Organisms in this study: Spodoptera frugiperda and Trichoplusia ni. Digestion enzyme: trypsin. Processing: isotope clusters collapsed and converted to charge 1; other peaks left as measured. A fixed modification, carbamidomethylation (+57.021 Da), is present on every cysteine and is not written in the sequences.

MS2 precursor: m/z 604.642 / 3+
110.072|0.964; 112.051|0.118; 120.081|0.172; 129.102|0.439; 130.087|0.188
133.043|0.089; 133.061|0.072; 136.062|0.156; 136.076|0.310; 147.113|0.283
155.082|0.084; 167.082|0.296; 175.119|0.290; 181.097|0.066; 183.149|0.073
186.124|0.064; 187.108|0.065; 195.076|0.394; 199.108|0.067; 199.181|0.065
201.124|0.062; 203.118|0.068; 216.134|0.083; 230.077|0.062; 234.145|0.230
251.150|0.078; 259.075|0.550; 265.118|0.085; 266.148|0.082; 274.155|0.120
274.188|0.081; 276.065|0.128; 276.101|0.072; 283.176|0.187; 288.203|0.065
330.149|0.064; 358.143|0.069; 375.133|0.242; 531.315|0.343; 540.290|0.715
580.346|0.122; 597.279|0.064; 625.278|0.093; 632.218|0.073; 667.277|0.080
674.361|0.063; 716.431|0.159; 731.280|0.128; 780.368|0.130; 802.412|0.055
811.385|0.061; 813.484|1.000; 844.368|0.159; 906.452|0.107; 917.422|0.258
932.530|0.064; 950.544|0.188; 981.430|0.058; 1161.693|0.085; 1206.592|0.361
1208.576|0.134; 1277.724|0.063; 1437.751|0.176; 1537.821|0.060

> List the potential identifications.
QM(+15.99)VCDVLHPGKPTVSK
Probability correct: 0.99

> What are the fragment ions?
immonium H (110.072); y1-H2O (129.102); y1-NH3 (130.087); immonium C(cam) (133.043); y1 (147.113); PG internal (155.082); PT-H2O internal (181.097); GK internal (186.124); VS internal (187.108); PT internal (199.108); TV internal (201.124); y2-H2O (216.134); y2 (234.145); LH internal (251.150); b2-NH3 (259.075); CD internal (276.065); b2 (276.101); PGK internal (283.176); b3-NH3 (358.143); VCD internal (375.133); y5 (531.315); PGKPTV internal (580.346); b5-H2O (632.218); y7 (716.431); b6-H2O (731.280); y8 (813.484); b7-H2O (844.368); y9-H2O (932.530); y9 (950.544); b8-H2O (981.430); y12 (1277.724); y13 (1437.751)

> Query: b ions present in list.
b2.

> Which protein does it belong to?
Small ribosomal subunit protein eS24 (RpS24, Q962Q6, Spodoptera frugiperda), residues 23 to 38.